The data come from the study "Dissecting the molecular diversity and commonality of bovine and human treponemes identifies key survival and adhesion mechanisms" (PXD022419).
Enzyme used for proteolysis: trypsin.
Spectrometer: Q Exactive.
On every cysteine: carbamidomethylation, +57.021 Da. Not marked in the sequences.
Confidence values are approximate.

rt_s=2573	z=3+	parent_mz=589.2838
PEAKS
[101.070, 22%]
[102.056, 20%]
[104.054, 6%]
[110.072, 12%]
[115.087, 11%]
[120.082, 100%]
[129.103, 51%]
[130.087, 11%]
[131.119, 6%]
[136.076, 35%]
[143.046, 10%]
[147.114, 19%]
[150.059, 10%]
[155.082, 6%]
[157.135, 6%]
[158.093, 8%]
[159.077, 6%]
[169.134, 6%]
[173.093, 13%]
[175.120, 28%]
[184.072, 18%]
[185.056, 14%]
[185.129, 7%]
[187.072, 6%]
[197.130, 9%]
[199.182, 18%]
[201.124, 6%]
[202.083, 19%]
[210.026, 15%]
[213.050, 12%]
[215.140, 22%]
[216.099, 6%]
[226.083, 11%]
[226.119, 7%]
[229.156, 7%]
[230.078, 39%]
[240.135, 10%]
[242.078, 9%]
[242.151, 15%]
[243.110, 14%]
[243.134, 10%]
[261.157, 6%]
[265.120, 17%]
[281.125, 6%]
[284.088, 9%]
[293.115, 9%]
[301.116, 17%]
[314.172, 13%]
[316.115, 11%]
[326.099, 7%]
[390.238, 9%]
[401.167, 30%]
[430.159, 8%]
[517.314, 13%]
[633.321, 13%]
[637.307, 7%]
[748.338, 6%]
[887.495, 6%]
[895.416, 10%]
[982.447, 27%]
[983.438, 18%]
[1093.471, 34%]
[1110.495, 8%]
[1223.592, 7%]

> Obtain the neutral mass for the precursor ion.
Neutral mass = 3 × (m/z − 1.00728) = 1764.830 Da.

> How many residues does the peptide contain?
It contains 15 residues.

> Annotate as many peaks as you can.
y1 147.114
y3 390.238
y5 633.321
y6 748.338
y7 895.416
y8 982.447
y9 1110.495
y10 1223.592
b2 230.078
b3 301.116
b4 430.159
y1-H2O 129.103
y1-NH3 130.087
y9-NH3 1093.471
b2-NH3 213.050
b3-NH3 284.088
a2 202.083
internal-AEI 314.172
internal-DAE 316.115
Q immonium 101.070
E immonium 102.056
F immonium 120.082

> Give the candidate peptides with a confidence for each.
NDAEIIQSFDNEKDK [near certain, 99%]

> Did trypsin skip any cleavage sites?
missed=1; after K13.

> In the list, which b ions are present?
b2, b3 and b4.

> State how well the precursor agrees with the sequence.
m/z (calc) = 589.2795; error = +7.3 ppm.

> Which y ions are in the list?
y1, y3, y5, y6, y7, y8, y9 and y10.